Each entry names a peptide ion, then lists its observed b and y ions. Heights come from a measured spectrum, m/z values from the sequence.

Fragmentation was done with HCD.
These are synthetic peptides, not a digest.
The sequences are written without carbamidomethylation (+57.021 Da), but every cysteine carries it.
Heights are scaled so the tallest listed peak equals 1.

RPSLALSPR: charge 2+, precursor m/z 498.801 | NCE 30
<pre>
  (175.1190 : 0.320) (y1+)
  (272.1717 : 0.127) (y2+)
  (359.2037 : 0.024) (y3+)
  (420.7505 : 0.143) (y8++)
  (454.2773 : 0.023) (b4+)
  (525.3143 : 0.076) (b5+)
  (543.3250 : 0.050) (y5+)
  (638.3984 : 0.194) (b6+)
  (656.4090 : 0.070) (y6+)
  (725.4304 : 0.549) (b7+)
  (743.4410 : 0.099) (y7+)
  (822.4832 : 0.082) (b8+)
  (840.4938 : 1.000) (y8+)
</pre>

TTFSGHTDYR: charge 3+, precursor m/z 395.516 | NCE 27
<pre>
  (203.1026 : 0.198) (b2+)
  (277.6321 : 0.006) (y4++)
  (338.1823 : 1.000) (y2+)
  (346.1616 : 0.210) (y5++)
  (374.6723 : 0.191) (y6++)
  (418.1883 : 0.479) (y7++)
  (453.2092 : 0.076) (y3+)
  (491.7225 : 0.493) (y8++)
  (542.2463 : 0.119) (y9++)
  (554.2569 : 0.256) (y4+)
  (631.2834 : 0.003) (b6+)
  (691.3158 : 0.065) (y5+)
  (748.3373 : 0.154) (y6+)
  (835.3693 : 0.197) (y7+)
  (982.4377 : 0.002) (y8+)
</pre>

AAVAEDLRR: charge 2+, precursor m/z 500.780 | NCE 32
<pre>
  (143.0815 : 0.506) (b2+)
  (175.1190 : 1.000) (y1+)
  (242.1499 : 0.711) (b3+)
  (280.1692 : 0.292) (y4++)
  (313.1870 : 0.177) (b4+)
  (331.2201 : 0.043) (y2+)
  (344.6905 : 0.081) (y5++)
  (380.2090 : 0.394) (y6++)
  (429.7432 : 0.968) (y7++)
  (442.2296 : 0.055) (b5+)
  (444.3041 : 0.511) (y3+)
  (465.2618 : 0.531) (y8++)
  (557.2566 : 0.101) (b6+)
  (559.3311 : 0.202) (y4+)
  (688.3737 : 0.156) (y5+)
  (759.4108 : 0.344) (y6+)
  (826.4418 : 0.352) (b8+)
  (858.4792 : 0.082) (y7+)
  (929.5163 : 0.008) (y8+)
</pre>

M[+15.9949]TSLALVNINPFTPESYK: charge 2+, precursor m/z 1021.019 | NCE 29
<pre>
  (147.1128 : 0.148) (y1+)
  (249.0903 : 0.455) (b2+)
  (310.1761 : 0.145) (y2+)
  (397.2082 : 0.117) (y3+)
  (520.2436 : 0.181) (b5+)
  (623.3035 : 1.000) (y5+)
  (724.3512 : 0.166) (y6+)
  (732.3961 : 0.193) (b7+)
  (968.4724 : 0.569) (y8+)
  (1082.5153 : 0.542) (y9+)
  (1195.5994 : 0.208) (y10+)
  (1309.6423 : 0.627) (y11+)
  (1408.7107 : 0.344) (y12+)
  (1521.7948 : 0.253) (y13+)
  (1592.8319 : 0.206) (y14+)
</pre>

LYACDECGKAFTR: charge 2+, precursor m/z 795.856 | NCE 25
<pre>
  (175.1190 : 0.033) (y1+)
  (276.1666 : 0.047) (y2+)
  (277.1547 : 0.198) (b2+)
  (348.1918 : 0.088) (b3+)
  (423.2350 : 0.091) (y3+)
  (494.2722 : 0.160) (y4+)
  (622.2634 : 0.257) (y10++)
  (623.2494 : 0.084) (b5+)
  (657.7819 : 1.000) (y11++)
  (658.2759 : 0.197) (b11++)
  (679.3886 : 0.107) (y6+)
  (739.3136 : 0.464) (y12++)
  (839.4193 : 0.136) (y7+)
  (968.4619 : 0.112) (y8+)
  (1083.4888 : 0.184) (y9+)
  (1097.4391 : 0.028) (b9+)
  (1168.4762 : 0.029) (b10+)
  (1243.5194 : 0.195) (y10+)
  (1314.5565 : 0.288) (y11+)
  (1315.5446 : 0.078) (b11+)
</pre>

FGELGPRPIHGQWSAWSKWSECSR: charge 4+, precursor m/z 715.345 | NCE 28
<pre>
  (175.1190 : 0.064) (y1+)
  (205.0972 : 0.329) (b2+)
  (262.1510 : 0.040) (y2+)
  (334.1397 : 0.550) (b3+)
  (412.6714 : 0.167) (y6++)
  (422.1816 : 0.134) (y3+)
  (447.2238 : 0.080) (b4+)
  (476.7189 : 0.191) (y7++)
  (504.2453 : 0.061) (b5+)
  (520.2349 : 0.095) (y8++)
  (551.2242 : 0.195) (y4+)
  (552.8011 : 0.342) (b10++)
  (581.3118 : 0.114) (b11++)
  (613.2746 : 0.069) (y9++)
  (631.2812 : 0.080) (y15+++)
  (638.2562 : 0.865) (y5+)
  (645.3411 : 0.271) (b12++)
  (648.7932 : 0.061) (y10++)
  (692.3091 : 0.177) (y11++)
  (701.3269 : 0.087) (y17+++)
  (738.3807 : 0.129) (b13++)
  (741.0412 : 0.166) (b19+++)
  (781.8968 : 0.154) (b14++)
  (785.3488 : 0.278) (y12++)
  (785.7115 : 0.305) (y19+++)
  (804.7187 : 0.921) (y20+++)
  (817.4153 : 0.312) (b15++)
  (824.3356 : 1.000) (y6+)
  (842.4133 : 0.419) (y21+++)
  (877.8888 : 0.483) (y14++)
  (885.4276 : 0.298) (y22+++)
  (904.4347 : 0.735) (y23+++)
  (910.4550 : 0.315) (b16++)
  (952.4305 : 0.149) (y7+)
  (953.9710 : 0.344) (b17++)
  (967.5359 : 0.173) (b9+)
  (1018.0185 : 0.175) (b18++)
  (1039.4625 : 0.137) (y8+)
</pre>

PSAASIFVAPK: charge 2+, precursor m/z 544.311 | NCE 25
<pre>
  (147.1128 : 0.023) (y1+)
  (185.0921 : 0.523) (b2+)
  (244.1656 : 0.549) (y2+)
  (256.1292 : 0.270) (b3+)
  (315.2027 : 0.264) (y3+)
  (327.1663 : 0.326) (b4+)
  (414.1983 : 0.096) (b5+)
  (414.2711 : 0.057) (y4+)
  (527.2824 : 0.026) (b6+)
  (561.3395 : 0.244) (y5+)
  (674.4236 : 0.163) (y6+)
  (761.4556 : 0.507) (y7+)
  (773.4192 : 0.060) (b8+)
  (832.4927 : 0.466) (y8+)
  (844.4564 : 0.123) (b9+)
  (903.5298 : 0.955) (y9+)
  (990.5618 : 1.000) (y10+)
</pre>